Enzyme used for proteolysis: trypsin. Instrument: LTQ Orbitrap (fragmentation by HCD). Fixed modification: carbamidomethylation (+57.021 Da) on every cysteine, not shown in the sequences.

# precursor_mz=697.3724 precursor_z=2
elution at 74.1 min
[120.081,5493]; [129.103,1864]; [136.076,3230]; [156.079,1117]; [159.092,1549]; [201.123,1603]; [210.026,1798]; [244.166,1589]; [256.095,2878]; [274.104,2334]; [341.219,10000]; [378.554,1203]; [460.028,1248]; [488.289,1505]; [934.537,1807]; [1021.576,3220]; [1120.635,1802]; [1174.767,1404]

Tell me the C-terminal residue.
K, that is, lysine.

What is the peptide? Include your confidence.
{"GSEVSSVFIFPPK": "99%"}

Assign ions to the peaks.
244.166 -> y2, 341.219 -> y3, 488.289 -> y4, 934.537 -> y8, 1021.576 -> y9, 1120.635 -> y10, 274.104 -> b3, 129.103 -> y1-H2O, 256.095 -> b3-H2O, 120.081 -> F immonium